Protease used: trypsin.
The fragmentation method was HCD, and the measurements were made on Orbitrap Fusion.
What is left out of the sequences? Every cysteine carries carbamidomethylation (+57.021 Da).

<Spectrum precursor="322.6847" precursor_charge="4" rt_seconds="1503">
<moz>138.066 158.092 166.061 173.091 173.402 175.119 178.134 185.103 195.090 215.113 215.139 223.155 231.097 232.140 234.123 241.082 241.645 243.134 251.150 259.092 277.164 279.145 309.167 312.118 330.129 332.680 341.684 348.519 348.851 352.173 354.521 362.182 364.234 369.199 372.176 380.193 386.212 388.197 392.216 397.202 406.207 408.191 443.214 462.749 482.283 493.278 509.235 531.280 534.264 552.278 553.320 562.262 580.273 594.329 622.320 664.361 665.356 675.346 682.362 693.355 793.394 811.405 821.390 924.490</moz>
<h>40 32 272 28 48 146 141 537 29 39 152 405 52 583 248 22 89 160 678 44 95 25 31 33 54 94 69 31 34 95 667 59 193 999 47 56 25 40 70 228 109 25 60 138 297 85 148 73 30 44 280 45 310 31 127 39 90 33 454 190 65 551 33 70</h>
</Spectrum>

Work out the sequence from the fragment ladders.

Precursor m/z = 322.6847, charge = 4+, neutral mass = 1286.710 Da.

y series | from C-terminus | start H2O + H+ (19.018):
y1 175.119: +156.101 = R
y2 232.140: +57.021 = G
y3 369.199: +137.059 = H
y4 482.283: +113.084 = L/I
y5 553.320: +71.037 = A
y6 682.362: +129.042 = E
y7 811.405: +129.043 = E
y8 924.490: +113.085 = L/I
From the final y ion to the full peptide (MH+): 363.23 = a stretch of undetermined residues

That gives [363.23]LEEALHGR; these steps do not settle the rest. Leu and Ile weigh the same, so both are written L.

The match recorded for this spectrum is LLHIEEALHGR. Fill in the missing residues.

LLH accounts for the 363.23 gap (calc. 363.227).
Its calculated mass is 1286.710 Da, and the precursor gives 1286.710.

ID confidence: 99%
Explained peaks:
175.119: y1
232.140: y2
369.199: y3
185.103: y3++
482.283: y4
241.645: y4++
553.320: y5
277.164: y5++
682.362: y6
341.684: y6++
811.405: y7
406.207: y7++
924.490: y8
462.749: y8++
531.280: y9++
354.521: y9+++
392.216: y10+++
364.234: b3
158.092: y1-NH3
215.113: y2-NH3
352.173: y3-NH3
332.680: y6-H2O++
793.394: y7-H2O
397.202: y7-H2O++
215.139: int(IE-CO)
223.155: int(LH-CO)
231.097: int(EE-CO)
241.082: int(EE-H2O)
243.134: int(IE)
251.150: int(LH)
259.092: int(EE)
312.118: int(EEA-H2O)
330.129: int(EEA)
362.182: int(HIE-H2O)
372.176: int(IEE)
380.193: int(HIE)
443.214: int(IEEA)
493.278: int(LHIE)
509.235: int(HIEE)